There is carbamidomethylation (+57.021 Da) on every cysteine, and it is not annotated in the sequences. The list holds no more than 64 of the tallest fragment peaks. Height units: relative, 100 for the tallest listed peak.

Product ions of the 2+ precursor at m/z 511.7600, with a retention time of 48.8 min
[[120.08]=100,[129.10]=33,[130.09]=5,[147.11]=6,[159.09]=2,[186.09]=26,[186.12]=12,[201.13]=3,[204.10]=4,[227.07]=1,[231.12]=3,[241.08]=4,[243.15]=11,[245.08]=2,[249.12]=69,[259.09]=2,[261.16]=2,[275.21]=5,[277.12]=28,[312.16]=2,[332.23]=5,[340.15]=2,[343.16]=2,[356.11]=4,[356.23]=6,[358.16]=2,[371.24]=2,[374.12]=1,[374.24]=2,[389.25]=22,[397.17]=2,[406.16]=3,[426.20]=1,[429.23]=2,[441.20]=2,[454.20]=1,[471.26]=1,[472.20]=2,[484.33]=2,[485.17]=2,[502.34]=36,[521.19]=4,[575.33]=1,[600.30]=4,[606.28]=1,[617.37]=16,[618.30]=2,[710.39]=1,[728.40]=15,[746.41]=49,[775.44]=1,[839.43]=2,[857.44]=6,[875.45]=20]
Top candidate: FEEDIGGKK
Confidence: 90%
Chemical formula: C45H71N11O16; Mass error: -2.5 ppm; Matched intensity: 87%; Species: Homo sapiens; Residues whose order the peaks leave open: none
Peak assignments: y1 +K at 147.11, y2 +K at 275.21, y3 +G at 332.23, y4 +G at 389.25, y5 +I at 502.34, y6 +D at 617.37, y7 +E at 746.41, y8 +E at 875.45, b2 +FE at 277.12, b3 +E at 406.16, b4 +D at 521.19, y1-H2O at 129.10, y1-NH3 at 130.09, y4-H2O at 371.24, y7-H2O at 728.40, y8-H2O at 857.44, y8-H2O(2+) at 429.23, a2 at 249.12, internal GK at 186.12, internal ED-H2O at 227.07, internal EE-H2O at 241.08, internal GGK at 243.15, internal ED at 245.08, internal EE at 259.09, internal EDI-H2O at 340.15, internal DIGG at 343.16, internal EED-H2O at 356.11, internal IGGK at 356.23, internal EDI at 358.16, internal EED at 374.12, immonium F at 120.08

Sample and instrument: The sample was sourced from Homo sapiens. The spectra were recorded with HCD fragmentation.